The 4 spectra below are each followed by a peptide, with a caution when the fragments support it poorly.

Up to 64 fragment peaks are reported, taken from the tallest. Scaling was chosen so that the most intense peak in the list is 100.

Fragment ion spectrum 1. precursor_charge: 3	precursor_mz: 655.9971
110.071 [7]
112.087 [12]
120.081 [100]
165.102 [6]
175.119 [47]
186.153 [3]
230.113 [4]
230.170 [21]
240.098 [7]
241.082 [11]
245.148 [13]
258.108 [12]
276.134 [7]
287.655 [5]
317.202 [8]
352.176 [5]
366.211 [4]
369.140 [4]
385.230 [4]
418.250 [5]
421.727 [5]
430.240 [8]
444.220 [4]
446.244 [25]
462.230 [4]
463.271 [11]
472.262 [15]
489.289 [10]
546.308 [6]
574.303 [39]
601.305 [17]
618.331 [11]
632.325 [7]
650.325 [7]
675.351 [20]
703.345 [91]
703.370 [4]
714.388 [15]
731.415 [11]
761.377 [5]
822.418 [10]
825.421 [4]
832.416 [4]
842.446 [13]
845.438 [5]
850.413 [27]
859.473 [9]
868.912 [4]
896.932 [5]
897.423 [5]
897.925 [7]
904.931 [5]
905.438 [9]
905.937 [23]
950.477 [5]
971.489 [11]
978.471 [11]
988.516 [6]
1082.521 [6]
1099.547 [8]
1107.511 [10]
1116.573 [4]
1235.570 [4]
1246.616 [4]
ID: [+229.1629]-SEQEFQEQLESARR
Estimated confidence: high
Chemical formula: C79[13C]4H133N24[15N]O30; Calculated monoisotopic mass: 1964.9755 Da; Precursor mass error: -3.0 ppm; Share of listed intensity explained: 82%; From protein: Methylcrotonoyl-CoA carboxylase subunit alpha, mitochondrial (MCCC1, Q96RQ3)
Explained peaks: 120.08 F immonium; 703.35 b4+; 175.12 y1+; 574.30 b3+; 850.41 b5+; 446.24 b2+; 230.17 cleaved tag; 675.35 a4+; 601.31 y5-NH3+; 472.26 y4-NH3+; 714.39 y6-NH3+; 842.45 y7-NH3+; 245.15 y4++; 258.11 EQ internal; 112.09 R-NH3 immonium; 731.42 y6+; 971.49 y8-NH3+; 978.47 b6+; 618.33 y5+; 1107.51 b7+; 822.42 a5+; 489.29 y4+; 859.47 y7+; 430.24 y7++; 317.20 b1+; 1099.55 y9-NH3+; 276.13 FQ internal; 240.10 EQ-H2O internal; 650.33 precursor-NH3+++; 632.33 y10++; 988.52 y8+; 546.31 a3+; 418.25 a2+; 950.48 a6+; 421.73 y7-NH3++; 444.22 ESAR internal; 230.11 EQ-CO internal; 1246.62 y10-NH3+; 366.21 y6++; 1116.57 y9+; 385.23 y3-NH3+; 1235.57 b8+

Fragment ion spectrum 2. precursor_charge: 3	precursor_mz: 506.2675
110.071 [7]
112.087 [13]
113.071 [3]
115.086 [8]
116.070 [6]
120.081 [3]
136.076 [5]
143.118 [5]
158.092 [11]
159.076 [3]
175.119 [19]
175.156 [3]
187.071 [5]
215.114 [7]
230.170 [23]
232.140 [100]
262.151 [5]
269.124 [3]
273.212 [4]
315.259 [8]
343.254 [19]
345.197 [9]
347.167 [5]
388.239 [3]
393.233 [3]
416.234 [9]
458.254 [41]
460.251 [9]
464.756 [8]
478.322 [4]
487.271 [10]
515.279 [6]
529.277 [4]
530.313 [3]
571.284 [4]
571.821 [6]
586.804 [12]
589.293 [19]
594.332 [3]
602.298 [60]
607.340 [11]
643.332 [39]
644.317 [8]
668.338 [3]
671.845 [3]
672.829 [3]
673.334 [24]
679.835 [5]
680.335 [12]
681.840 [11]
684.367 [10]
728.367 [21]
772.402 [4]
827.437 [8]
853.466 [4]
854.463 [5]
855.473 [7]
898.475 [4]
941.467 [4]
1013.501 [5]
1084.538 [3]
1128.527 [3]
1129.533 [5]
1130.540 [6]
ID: [+229.1629]-DAADAVRELDGR
Estimated confidence: high
Chemical formula: C59[13C]4H106N19[15N]O23; Calculated monoisotopic mass: 1515.7844 Da; Precursor mass error: -2.5 ppm; Share of listed intensity explained: 71%; From protein: Serine/arginine-rich splicing factor 3 (SRSF3, P84103)
Explained peaks: 232.14 y2+; 602.30 b4+; 458.25 y8++; 643.33 b10++; 673.33 b5+; 230.17 cleaved tag; 728.37 y6-NH3+; 589.29 y5+; 175.12 y1+; 112.09 R-NH3 immonium; 586.80 y11++; 158.09 y1-NH3+; 487.27 b3+; 416.23 b2+; 460.25 y4+; 345.20 b1+; 464.76 b7++; 827.44 y7-NH3+; 215.11 y2-NH3+; 347.17 y3+; 1013.50 y9-NH3+; 187.07 AD internal; 571.28 y5-H2O+; 898.48 y8-NH3+; 772.40 b6+; 529.28 b8++; 1084.54 y10-NH3+; 671.85 b11++; 159.08 AD-CO internal; 388.24 a2+

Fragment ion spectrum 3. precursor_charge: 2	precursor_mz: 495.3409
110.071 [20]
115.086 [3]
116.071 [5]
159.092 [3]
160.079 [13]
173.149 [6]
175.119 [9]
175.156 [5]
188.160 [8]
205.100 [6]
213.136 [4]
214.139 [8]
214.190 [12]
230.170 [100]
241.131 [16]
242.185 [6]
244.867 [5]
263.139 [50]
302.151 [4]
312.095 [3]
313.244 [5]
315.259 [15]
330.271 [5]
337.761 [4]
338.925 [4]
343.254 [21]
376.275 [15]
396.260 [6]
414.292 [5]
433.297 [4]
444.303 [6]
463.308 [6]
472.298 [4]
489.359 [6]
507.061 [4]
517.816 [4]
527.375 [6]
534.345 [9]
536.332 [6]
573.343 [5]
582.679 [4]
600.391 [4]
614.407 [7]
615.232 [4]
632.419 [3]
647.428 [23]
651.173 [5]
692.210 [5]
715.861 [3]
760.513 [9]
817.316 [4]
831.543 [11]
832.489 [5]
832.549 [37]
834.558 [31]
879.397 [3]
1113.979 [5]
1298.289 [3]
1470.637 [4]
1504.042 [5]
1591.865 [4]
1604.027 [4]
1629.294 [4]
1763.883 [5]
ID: unknown

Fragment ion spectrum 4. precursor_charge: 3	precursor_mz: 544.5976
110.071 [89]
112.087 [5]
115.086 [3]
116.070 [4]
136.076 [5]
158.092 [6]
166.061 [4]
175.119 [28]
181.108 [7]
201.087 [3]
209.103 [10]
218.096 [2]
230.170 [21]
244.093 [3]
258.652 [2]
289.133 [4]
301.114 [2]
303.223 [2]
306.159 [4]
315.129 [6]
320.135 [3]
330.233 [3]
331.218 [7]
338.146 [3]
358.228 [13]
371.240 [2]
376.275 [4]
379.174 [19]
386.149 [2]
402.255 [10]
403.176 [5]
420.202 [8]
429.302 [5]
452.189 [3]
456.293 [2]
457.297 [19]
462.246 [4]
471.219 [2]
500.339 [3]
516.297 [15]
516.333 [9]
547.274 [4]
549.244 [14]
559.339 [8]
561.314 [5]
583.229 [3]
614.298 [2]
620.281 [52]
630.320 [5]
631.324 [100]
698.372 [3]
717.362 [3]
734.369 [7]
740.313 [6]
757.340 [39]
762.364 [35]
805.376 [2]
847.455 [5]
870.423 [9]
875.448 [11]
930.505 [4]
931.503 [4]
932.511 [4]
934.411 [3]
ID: [+229.1629]-TANDMIHAENMR
Estimated confidence: high
Chemical formula: C63[13C]4H111N20[15N]O22S2; Calculated monoisotopic mass: 1630.7759 Da; Precursor mass error: -3.0 ppm; Share of listed intensity explained: 80%; From protein: Moesin (MSN, P26038)
Explained peaks: 631.32 b4+; 110.07 H immonium; 620.28 y5+; 757.34 y6+; 762.36 b5+; 175.12 y1+; 230.17 cleaved tag; 379.17 y6++; 516.30 b3+; 549.24 y4+; 875.45 b6+; 402.26 b2+; 209.10 HA internal; 870.42 y7+; 420.20 y3+; 331.22 b1+; 734.37 a5+; 181.11 HA-CO internal; 315.13 AEN internal; 740.31 y6-NH3+; 158.09 y1-NH3+; 847.46 a6+; 112.09 R-NH3 immonium; 403.18 y3-NH3+; 306.16 y2+; 289.13 y2-NH3+; 452.19 HAEN internal; 338.15 HAE internal; 244.09 EN internal; 320.14 HAE-H2O internal; 201.09 AE internal; 614.30 b4-NH3+; 301.11 AND internal; 303.22 a1+

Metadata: Source species: Homo sapiens. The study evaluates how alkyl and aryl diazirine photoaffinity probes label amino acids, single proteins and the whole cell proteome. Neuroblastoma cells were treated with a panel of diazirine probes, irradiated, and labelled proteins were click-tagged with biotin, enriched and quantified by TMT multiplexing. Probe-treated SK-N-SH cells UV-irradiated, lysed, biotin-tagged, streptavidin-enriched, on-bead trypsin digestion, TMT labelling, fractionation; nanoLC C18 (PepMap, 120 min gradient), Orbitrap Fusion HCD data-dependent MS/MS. The proteins were cleaved with trypsin. Acquisition: HCD on Orbitrap Fusion.